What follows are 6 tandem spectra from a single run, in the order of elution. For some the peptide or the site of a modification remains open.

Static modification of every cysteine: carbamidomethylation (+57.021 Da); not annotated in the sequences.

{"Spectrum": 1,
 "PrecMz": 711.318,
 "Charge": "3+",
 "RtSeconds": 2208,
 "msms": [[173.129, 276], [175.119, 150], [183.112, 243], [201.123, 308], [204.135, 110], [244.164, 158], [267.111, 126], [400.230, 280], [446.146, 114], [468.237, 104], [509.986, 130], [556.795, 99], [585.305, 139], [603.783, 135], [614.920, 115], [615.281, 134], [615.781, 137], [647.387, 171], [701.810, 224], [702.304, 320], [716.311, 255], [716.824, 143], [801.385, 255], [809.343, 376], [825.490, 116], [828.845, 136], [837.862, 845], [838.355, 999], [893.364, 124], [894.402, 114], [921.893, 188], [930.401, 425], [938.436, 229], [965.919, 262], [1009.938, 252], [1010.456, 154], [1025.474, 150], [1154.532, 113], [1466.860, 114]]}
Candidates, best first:
1. LSAGQGGESDGFSHSEGQPQR via the M+1 peak: 99%
Peak identities:
173.13	a2
175.12	y1
183.11	b2-H2O
201.12	b2
244.16	a3
400.23	y3
585.31	y5
615.28	y11++
615.78	y11++ isotope
716.31	y13++
801.39	y7
809.34	y15++
828.85	y16-H2O++
837.86	y16++
893.36	y17-NH3++
921.89	y18-NH3++
930.40	y18++
938.44	y8
965.92	y19++
1025.47	y9
1154.53	y10-H2O

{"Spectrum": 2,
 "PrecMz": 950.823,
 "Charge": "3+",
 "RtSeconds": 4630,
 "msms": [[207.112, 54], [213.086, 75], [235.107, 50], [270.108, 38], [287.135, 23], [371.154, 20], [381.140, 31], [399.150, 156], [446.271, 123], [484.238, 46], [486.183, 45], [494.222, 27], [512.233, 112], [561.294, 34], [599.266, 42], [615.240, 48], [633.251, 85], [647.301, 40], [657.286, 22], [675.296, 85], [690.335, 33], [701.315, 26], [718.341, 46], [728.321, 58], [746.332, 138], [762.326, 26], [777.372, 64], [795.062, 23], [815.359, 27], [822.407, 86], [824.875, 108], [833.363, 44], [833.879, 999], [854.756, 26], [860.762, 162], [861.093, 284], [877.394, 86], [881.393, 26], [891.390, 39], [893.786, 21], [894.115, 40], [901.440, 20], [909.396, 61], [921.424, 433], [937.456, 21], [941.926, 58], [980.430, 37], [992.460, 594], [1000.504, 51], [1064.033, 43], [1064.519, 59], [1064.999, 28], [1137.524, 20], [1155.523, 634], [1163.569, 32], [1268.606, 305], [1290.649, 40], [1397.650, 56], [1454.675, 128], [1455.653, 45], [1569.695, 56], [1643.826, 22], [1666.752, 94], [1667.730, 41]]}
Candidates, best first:
1. VAVPTGPTPLDSAPPGGTPHPLTGQEEAR via the M+1 peak: 45%
Peak identities:
822.41	y16++
860.76	y26+++
861.09	y26+++ isotope
893.79	y27+++
894.12	y27+++ isotope
901.44	y18++
1000.50	y9
1064.03	y21++
1290.65	y26++
1643.83	y16

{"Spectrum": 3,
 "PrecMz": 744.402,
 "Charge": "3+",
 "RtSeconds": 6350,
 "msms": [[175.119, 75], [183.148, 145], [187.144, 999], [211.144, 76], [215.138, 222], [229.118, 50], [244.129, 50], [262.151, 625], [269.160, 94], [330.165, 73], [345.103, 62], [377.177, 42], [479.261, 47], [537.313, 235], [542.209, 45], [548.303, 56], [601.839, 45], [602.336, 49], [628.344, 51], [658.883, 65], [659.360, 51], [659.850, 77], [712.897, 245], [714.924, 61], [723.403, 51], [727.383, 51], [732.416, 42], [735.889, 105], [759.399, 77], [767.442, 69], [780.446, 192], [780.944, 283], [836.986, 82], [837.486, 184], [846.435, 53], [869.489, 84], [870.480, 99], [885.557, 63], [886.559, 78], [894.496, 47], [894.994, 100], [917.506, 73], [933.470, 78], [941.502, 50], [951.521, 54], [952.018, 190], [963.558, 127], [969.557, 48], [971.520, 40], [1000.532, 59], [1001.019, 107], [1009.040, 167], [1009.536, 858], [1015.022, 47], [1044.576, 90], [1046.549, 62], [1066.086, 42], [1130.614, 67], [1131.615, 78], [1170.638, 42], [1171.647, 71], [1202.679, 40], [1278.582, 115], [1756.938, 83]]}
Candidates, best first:
1. TLDNDIMLIKLASP[Oxidation]VTLN[Deamidated]SR: 90%
Peak identities:
175.12	y1
187.14	a2
215.14	b2
262.15	y2
330.17	b3
345.10	int(DND)
377.18	y3
542.21	b5-NH3
601.84	y11++
602.34	y11++ isotope
714.92	y13++
780.45	y14++
780.94	y14++ isotope
836.99	y15++
894.50	y16++
951.52	y17++
1000.53	y18-NH3++
1009.04	y18++
1202.68	y11

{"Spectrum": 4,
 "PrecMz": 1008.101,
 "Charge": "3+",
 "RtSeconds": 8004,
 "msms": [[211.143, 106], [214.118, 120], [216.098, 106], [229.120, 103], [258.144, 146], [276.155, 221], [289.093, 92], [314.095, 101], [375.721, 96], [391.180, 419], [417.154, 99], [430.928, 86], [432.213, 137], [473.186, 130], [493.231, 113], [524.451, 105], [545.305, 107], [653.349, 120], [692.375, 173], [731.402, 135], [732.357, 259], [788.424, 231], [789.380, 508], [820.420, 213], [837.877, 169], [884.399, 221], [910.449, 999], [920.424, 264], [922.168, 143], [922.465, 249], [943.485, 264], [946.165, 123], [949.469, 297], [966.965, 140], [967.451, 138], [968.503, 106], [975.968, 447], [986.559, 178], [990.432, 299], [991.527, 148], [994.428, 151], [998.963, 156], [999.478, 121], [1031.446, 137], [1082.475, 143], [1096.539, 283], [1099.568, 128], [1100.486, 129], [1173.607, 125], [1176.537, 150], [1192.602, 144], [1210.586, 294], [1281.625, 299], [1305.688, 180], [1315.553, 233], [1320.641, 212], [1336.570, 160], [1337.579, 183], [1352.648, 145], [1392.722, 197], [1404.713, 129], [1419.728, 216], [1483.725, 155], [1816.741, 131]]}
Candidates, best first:
1. DSEPDSQDLLDLEDICQQMGPMIDEK via the M+1 peak: 90%
Peak identities:
258.14	y2-H2O
276.16	y2
314.10	b3-H2O
391.18	y3
417.15	int(CQQ)
473.19	int(DLED)
732.36	y6
789.38	y7
920.42	y8
1031.45	y9-NH3
1082.48	b10-H2O
1100.49	b10
1176.54	y10
1336.57	y11
1337.58	y11 isotope

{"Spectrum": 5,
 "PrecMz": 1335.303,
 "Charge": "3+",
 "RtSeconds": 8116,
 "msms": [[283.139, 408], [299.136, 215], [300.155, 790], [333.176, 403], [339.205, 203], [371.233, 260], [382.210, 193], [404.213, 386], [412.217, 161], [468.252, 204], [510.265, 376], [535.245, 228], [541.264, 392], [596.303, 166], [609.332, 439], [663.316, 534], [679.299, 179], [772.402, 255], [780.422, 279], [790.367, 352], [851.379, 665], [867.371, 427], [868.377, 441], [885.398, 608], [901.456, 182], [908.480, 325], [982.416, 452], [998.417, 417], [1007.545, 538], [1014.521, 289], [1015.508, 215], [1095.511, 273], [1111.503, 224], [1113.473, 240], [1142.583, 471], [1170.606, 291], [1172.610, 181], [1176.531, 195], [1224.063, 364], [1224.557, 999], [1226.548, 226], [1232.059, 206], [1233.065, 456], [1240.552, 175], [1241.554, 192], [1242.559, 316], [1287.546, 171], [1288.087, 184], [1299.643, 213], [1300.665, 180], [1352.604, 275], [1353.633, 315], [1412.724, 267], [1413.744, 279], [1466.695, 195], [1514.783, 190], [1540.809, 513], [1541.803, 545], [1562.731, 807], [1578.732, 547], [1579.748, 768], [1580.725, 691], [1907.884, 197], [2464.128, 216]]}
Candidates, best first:
1. AIDVPGQVQVYELQPSNLESEQP[Oxidation]LQEIMGMGAMAADK via the M+1 peak: 30%
2. AIDVPGQVQVYELQPSNLESEQPLQEIMGM[Oxidation]GAMAADK via the M+1 peak: 25%
3. AIDVPGQVQVYELQP[Oxidation]SNLESEQPLQEIMGMGAMAADK via the M+1 peak: 25%
4. AIDVPGQVQVYELQPSNLESEQPLQEIM[Oxidation]GMGAMAADK via the M+1 peak: 15%
Same sequence; the site is what is uncertain.
Peak identities under the best match:
283.14	int(PGQ)
299.14	int(PSN)
300.16	b3
333.18	y3
339.21	int(LQP)
382.21	int(VPGQ)
404.21	y4
412.22	int(PSNL)
510.27	int(PGQVQ)
535.25	y5
541.26	int(PSNLE)
609.33	int(PGQVQV)
663.32	y7
780.42	b8
851.38	y9
908.48	b9
982.42	y10
1007.55	b10
1095.51	y11
1170.61	b11
1224.56	y12
1232.06	y23++
1299.64	b12
1352.60	y13
1412.72	b13
1540.81	b14
1541.80	b14 isotope
1578.73	y15
1579.75	y15 isotope

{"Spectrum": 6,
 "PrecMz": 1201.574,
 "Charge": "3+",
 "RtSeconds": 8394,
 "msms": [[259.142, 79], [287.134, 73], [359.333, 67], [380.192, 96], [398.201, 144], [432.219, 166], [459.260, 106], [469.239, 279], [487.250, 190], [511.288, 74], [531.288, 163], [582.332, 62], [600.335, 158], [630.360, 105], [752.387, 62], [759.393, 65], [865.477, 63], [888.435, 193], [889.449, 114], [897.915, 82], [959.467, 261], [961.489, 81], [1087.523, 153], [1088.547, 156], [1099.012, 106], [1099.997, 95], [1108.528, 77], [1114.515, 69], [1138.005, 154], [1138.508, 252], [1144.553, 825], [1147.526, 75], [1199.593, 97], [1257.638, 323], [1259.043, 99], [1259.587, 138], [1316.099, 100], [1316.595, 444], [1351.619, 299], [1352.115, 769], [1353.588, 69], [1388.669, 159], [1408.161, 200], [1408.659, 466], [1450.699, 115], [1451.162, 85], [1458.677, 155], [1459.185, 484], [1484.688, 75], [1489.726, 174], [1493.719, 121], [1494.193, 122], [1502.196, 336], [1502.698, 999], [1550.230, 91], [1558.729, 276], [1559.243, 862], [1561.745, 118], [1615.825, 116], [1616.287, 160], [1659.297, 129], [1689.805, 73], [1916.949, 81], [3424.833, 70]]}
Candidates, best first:
1. ASGASILSTLANLEGEETFEATMLGQAEEVVQER with a sodium ion in place of a proton (+21.982 Da); the site is not settled: 90%
Species: Cricetulus griseus
Peak identities:
287.13	b4
432.22	y3
469.24	b6-H2O
487.25	b6
531.29	y4
582.33	b7-H2O
600.34	b7
630.36	y5
759.39	y6
888.44	y7
959.47	y8
1087.52	y9
1138.01	y20++
1138.51	y20++ isotope
1144.55	y10
1257.64	y11
1316.10	y23++
1351.62	y24++
1352.12	y24++ isotope
1388.67	y12
1408.16	y25++
1408.66	y25++ isotope
1458.68	y26++
1459.19	y26++ isotope
1489.73	y13
1502.20	y27++
1502.70	y27++ isotope
1550.23	y28-NH3++
1558.73	y28++
1559.24	y28++ isotope
1689.81	y15

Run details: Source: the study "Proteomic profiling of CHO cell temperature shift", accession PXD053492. Species of origin: Cricetulus griseus. The sample: strain: CHO-K1 (monoclonal antibody producing); material: cells; medium: SFM-II; treatment: temperature shift to 31 °C. Protease for the digest: trypsin. Mass spectrometer Orbitrap Eclipse, fragmentation HCD.